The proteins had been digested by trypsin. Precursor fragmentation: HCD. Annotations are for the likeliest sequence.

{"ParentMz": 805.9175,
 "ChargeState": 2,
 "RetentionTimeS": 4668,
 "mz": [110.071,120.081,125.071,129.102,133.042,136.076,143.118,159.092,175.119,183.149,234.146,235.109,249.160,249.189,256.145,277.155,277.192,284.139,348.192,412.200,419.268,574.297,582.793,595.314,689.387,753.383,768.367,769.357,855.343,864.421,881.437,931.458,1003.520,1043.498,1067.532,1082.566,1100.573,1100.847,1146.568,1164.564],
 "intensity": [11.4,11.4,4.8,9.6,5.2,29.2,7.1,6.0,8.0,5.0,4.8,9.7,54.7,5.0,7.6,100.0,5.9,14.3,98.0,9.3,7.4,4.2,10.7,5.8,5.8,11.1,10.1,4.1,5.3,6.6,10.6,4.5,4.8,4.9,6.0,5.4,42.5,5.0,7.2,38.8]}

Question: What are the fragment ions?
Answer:
| m/z | ion |
|---|---|
| 234.15 | y2 +SK |
| 595.31 | y5 +M(ox)TL |
| 753.38 | y7 +GT |
| 881.44 | y8 +Q |
| 1067.53 | y9 +W |
| 1164.56 | y10 +P |
| 582.79 | y10++ |
| 277.16 | b2 +IY |
| 348.19 | b3 +A |
| 129.10 | y1-H2O |
| 689.39 | y7-CH4SO |
| 864.42 | y8-NH3 |
| 1003.52 | y9-CH4SO |
| 1100.57 | y10-CH4SO |
| 1146.57 | y10-H2O |
| 249.16 | a2 |
| 235.11 | int. YA |
| 256.15 | int. PW-CO |
| 284.14 | int. PW |
| 412.20 | int. PWQ |
| 136.08 | Y immonium |
| 159.09 | W immonium |

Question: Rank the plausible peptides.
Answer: IYAVPWQGTM(ox)TLSK (almost certain)